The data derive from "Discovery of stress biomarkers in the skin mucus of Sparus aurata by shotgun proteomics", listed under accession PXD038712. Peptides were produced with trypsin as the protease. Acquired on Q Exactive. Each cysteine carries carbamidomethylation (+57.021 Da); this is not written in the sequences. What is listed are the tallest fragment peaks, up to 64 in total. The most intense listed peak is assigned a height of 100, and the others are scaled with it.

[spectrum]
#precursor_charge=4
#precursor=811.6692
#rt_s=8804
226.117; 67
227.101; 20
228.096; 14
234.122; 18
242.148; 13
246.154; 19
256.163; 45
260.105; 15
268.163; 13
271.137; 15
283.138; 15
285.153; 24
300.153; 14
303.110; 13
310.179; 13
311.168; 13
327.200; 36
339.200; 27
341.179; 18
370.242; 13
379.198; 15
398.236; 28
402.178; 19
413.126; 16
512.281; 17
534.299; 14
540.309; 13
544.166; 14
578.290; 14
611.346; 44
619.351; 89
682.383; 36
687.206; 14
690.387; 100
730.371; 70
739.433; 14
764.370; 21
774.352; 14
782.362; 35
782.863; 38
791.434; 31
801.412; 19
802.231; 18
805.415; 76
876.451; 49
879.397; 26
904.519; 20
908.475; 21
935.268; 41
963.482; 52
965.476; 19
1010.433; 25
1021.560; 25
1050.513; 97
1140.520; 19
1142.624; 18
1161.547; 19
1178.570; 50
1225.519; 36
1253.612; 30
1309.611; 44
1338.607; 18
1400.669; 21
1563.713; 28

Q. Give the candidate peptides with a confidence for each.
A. AALAAGGVAPELVNSVIMGNVMQSSADAPYIAR [0.99]

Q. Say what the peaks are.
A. y2 +AR 246.154, y5 +PYI 619.351, y5^2 310.179, y6 +A 690.387, y7 +D 805.415, y8 +A 876.451, y9 +S 963.482, y10 +S 1050.513, y11 +Q 1178.570, y12 +M 1309.611, b3 +AAL 256.163, b4 +A 327.200, b5 +A 398.236, b7 +GG 512.281, b8 +V 611.346, b9 +A 682.383, b11 +PE 908.475, b12 +L 1021.560, y11-NH3 1161.547, a5 370.242, internal PE 227.101, internal MQ 260.105, internal VAP 268.163, internal GNV 271.137, internal AGGV 285.153, internal MGN 303.110, internal MGNV 402.178

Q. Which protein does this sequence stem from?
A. Acetyl-CoA acyltransferase 2 (ACAA2, A0A671TJ96), residues 42 to 74.

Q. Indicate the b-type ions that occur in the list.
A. b3, b4, b5, b7, b8, b9, b11 and b12.